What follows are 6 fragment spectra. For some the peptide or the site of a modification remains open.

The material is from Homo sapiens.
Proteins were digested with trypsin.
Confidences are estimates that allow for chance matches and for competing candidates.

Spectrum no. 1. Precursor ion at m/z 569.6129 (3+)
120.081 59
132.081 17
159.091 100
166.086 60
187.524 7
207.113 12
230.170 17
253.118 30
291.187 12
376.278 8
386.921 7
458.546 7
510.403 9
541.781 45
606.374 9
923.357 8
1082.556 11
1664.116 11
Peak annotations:
m/z 120.081: immonium F
m/z 159.091: immonium W
m/z 166.086: y1
m/z 230.170: whole tag
m/z 253.118: y2
m/z 541.781: b8^2
m/z 1082.556: b8
Call: [+229.1629]-RGHTQSADWWSF (confidence 75%)

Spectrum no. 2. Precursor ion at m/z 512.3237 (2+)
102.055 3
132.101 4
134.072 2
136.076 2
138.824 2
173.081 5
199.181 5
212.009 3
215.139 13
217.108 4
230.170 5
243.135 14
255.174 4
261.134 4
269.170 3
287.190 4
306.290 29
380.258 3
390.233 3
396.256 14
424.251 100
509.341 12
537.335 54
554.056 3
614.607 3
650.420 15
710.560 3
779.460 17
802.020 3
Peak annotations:
m/z 102.055: immonium E
m/z 132.101: y1
m/z 215.139: internal-LE-CO
m/z 230.170: whole tag
m/z 243.135: internal-LE
m/z 287.190: b1
m/z 390.233: b5^2
m/z 396.256: a2
m/z 424.251: b2
m/z 509.341: a3
m/z 537.335: b3
m/z 650.420: b4
m/z 779.460: b5
Call: [+229.1629]-GHILELL (confidence 50%); or [+229.1629]-GHLLELL (confidence 50%)

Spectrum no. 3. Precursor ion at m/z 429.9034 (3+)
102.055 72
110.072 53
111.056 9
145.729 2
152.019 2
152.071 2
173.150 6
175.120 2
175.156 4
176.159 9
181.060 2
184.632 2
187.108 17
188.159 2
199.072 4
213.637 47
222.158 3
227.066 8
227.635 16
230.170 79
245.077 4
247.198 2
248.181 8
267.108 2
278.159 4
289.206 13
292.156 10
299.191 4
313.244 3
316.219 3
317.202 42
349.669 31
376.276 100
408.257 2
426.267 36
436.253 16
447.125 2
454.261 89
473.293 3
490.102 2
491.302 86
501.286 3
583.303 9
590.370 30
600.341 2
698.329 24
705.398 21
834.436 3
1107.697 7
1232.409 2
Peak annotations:
m/z 102.055: immonium E
m/z 110.072: immonium H
m/z 227.066: internal-ED-H2O
m/z 227.635: b2^2
m/z 230.170: whole tag
m/z 245.077: internal-ED
m/z 267.108: internal-HE
m/z 289.206: a1
m/z 292.156: b3^2
m/z 317.202: b1
m/z 349.669: b4^2
m/z 376.276: y1
m/z 426.267: a2
m/z 436.253: b2-H2O
m/z 454.261: b2
m/z 473.293: y2-H2O
m/z 491.302: y2
m/z 583.303: b3
m/z 590.370: y3
m/z 698.329: b4
m/z 705.398: y4
m/z 834.436: y5
Call: [+229.1629]-SHEDVDK[+229.1629] (confidence 99%)

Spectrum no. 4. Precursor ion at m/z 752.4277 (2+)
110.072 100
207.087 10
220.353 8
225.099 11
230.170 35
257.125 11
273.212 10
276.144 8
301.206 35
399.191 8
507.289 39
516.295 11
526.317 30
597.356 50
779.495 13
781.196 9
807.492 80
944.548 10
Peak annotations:
m/z 110.072: immonium H
m/z 207.087: internal-HS-H2O
m/z 225.099: internal-HS
m/z 230.170: whole tag
m/z 257.125: y2-H2O
m/z 273.212: a1
m/z 301.206: b1
m/z 507.289: b8-H2O^2
m/z 516.295: b8^2
m/z 526.317: b3
m/z 597.356: b4
m/z 779.495: a6
m/z 807.492: b6
m/z 944.548: b7
Call: [+229.1629]-APQAPLHSVVQQ (confidence 99%)

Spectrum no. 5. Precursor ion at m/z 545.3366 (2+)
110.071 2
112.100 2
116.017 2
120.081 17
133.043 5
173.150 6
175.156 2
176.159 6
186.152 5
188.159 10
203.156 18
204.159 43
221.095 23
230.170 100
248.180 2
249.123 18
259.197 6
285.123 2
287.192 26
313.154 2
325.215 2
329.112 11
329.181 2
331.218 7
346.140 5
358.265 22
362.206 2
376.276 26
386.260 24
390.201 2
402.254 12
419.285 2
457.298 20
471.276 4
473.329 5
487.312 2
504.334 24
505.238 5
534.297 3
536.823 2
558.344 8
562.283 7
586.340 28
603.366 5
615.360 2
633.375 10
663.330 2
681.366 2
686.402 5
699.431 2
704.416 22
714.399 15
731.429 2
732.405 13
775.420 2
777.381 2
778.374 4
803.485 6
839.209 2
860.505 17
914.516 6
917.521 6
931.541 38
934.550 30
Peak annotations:
m/z 230.170: whole tag
m/z 259.197: a1
m/z 287.192: b1
m/z 358.265: a2
m/z 376.276: y1
m/z 386.260: b2
m/z 457.298: b3
m/z 487.312: y3-NH3
m/z 504.334: y3
m/z 536.823: precursor-NH3^2
m/z 558.344: a4
m/z 586.340: b4
m/z 633.375: y4
m/z 686.402: y5-H2O
m/z 704.416: y5
m/z 714.399: b6
m/z 803.485: y6
Call: [+229.1629]-GVAEGAK[+229.1629] (confidence 95%)

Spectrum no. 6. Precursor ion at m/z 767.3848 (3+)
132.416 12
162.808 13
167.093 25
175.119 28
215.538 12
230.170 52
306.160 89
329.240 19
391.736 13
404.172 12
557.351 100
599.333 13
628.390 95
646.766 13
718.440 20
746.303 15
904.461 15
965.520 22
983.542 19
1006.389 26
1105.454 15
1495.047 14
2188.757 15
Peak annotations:
m/z 175.119: y1
m/z 230.170: whole tag
m/z 306.160: y2
m/z 329.240: b1
m/z 557.351: b3
m/z 628.390: b4
m/z 746.303: y5
m/z 965.520: b9-H2O
m/z 983.542: b9
m/z 1006.389: y7
m/z 1105.454: y8
Call: [+229.1629]-VLDAPGGGSVLVMEH[+57.0215]MDMR (confidence 75%)